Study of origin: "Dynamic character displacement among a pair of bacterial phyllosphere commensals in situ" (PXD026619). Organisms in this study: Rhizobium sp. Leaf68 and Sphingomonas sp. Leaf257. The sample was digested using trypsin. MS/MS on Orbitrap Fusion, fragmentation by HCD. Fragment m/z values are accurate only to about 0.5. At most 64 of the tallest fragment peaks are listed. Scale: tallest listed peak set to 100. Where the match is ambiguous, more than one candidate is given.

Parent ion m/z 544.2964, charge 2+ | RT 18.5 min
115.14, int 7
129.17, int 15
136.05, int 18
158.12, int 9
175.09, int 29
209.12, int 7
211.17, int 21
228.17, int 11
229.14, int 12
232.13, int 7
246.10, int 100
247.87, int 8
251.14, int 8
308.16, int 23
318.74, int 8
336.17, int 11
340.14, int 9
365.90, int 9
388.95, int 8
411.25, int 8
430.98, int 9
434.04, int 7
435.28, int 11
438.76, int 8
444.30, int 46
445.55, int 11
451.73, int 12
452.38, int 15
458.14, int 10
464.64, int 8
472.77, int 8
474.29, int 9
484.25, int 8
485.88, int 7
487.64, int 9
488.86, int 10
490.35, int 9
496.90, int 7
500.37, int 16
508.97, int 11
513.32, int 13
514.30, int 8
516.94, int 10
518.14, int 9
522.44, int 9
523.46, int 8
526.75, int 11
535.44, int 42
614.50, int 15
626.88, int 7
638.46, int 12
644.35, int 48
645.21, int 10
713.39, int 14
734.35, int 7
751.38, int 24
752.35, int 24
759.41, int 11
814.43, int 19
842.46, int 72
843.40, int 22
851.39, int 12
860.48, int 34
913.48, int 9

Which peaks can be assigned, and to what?
175.09 (y1+ +R) | 246.10 (y2+ +A) | 474.29 (y4+ +VE) | 644.35 (y6+ +GI) | 759.41 (y7+ +D) | 860.48 (y8+ +T) | 430.98 (y8++) | 508.97 (y9++ +R) | 228.17 (b2+ +AR) | 444.30 (b4+ +TD) | 251.14 (b5++ +G) | 713.39 (b7+ +IV) | 842.46 (b8+ +E) | 913.48 (b9+ +A) | 158.12 (y1-NH3+) | 229.14 (y2-NH3+) | 211.17 (b2-NH3+) | 484.25 (b5-NH3+) | 814.43 (a8+) | 535.44 (p-H2O++) | 645.21 (y6+ iso1)

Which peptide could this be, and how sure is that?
{"ARTDGIVEAR": "confident, 99%"}

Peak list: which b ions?
b2, b4, b5, b7, b8 and b9.